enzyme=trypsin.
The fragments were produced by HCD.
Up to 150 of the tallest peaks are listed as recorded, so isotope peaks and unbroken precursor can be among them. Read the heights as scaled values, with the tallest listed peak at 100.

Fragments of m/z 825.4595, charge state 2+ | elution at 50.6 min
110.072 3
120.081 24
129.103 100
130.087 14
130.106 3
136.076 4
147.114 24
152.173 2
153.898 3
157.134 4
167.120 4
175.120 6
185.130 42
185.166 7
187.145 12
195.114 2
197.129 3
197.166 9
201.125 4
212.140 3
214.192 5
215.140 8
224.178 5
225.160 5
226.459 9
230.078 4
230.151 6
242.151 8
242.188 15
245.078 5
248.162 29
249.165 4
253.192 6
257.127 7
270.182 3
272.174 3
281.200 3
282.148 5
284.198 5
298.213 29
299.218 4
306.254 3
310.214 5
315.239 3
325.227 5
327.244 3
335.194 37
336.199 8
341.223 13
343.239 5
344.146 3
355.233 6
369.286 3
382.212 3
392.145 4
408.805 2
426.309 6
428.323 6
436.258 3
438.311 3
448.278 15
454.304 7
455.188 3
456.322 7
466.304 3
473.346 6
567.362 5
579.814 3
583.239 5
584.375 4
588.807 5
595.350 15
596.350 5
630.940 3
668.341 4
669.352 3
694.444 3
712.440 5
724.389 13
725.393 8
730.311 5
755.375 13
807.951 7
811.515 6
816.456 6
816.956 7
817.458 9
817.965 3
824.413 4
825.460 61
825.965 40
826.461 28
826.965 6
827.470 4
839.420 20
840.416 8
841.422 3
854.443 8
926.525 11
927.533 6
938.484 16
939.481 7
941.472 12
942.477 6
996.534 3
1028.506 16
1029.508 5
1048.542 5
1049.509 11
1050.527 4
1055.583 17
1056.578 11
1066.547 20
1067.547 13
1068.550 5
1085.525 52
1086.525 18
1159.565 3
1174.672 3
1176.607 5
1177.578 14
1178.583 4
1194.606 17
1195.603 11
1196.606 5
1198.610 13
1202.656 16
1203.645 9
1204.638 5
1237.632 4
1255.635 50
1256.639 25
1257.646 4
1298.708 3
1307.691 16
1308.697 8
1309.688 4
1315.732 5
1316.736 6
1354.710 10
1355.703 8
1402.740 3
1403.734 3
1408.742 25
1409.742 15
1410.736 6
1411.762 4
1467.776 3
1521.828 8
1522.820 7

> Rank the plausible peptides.
KLTLQQVDEFLSTK
Conf.: 99%
Not ruled out: nothing close

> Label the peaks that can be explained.
147.114: y(1), 248.162: y(2), 335.194: y(3), 448.278: y(4), 595.350: y(5), 724.389: y(6), 839.420: y(7), 938.484: y(8), 1066.547: y(9), 1194.606: y(10), 1307.691: y(11), 1408.742: y(12), 1521.828: y(13), 242.188: b(2), 343.239: b(3), 456.322: b(4), 584.375: b(5), 712.440: b(6), 811.515: b(7), 926.525: b(8), 1055.583: b(9), 1202.656: b(10), 1315.732: b(11), 129.103: y(1)-H2O, 130.087: y(1)-NH3, 230.151: y(2)-H2O, 1048.542: y(9)-H2O, 1049.509: y(9)-NH3, 1176.607: y(10)-H2O, 1177.578: y(10)-NH3, 588.807: y(10)-H2O^2+, 224.178: b(2)-H2O, 225.160: b(2)-NH3, 325.227: b(3)-H2O, 438.311: b(4)-H2O, 567.362: b(5)-NH3, 1298.708: b(11)-NH3, 214.192: a(2), 315.239: a(3), 428.323: a(4), 816.456: parent-H2O^2+, 816.956: parent-NH3^2+, 825.460: parent^2+, 187.145: int LT-CO, 197.129: int LT-H2O, 201.125: int LS, 215.140: int LT, 242.151: int LQ, 245.078: int DE, 257.127: int QQ, 344.146: int VDE, 392.145: int DEF, 120.081: F immonium, 130.106: y(1)-H2O iso1, 249.165: y(2) iso1, 336.199: y(3) iso1, 596.350: y(5) iso1, 725.393: y(6) iso1, 817.458: parent-NH3^2+ iso1, 817.965: parent-NH3^2+ iso2, 825.965: parent^2+ iso1, 826.461: parent^2+ iso2, 826.965: parent^2+ iso3, 840.416: y(7) iso1, 841.422: y(7) iso2, 927.533: b(8) iso1, 939.481: y(8) iso1, 1056.578: b(9) iso1, 1067.547: y(9) iso1, 1068.550: y(9) iso2, 1178.583: y(10)-NH3 iso1, 1195.603: y(10) iso1, 1196.606: y(10) iso2, 1308.697: y(11) iso1, 1316.736: b(11) iso1, 1409.742: y(12) iso1, 1410.736: y(12) iso2, 1522.820: y(13) iso1

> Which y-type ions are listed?
y1, y2, y3, y4, y5, y6, y7, y8, y9, y10, y11, y12 and y13.

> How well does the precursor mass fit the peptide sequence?
The theoretical m/z is 825.4591, which gives an error of +0.5 ppm.

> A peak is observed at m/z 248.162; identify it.
The m/z 248.162 peak is y(2), meaning the last 2 residues (TK), charge 1+.

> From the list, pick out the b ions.
b2, b3, b4, b5, b6, b7, b8, b9, b10 and b11.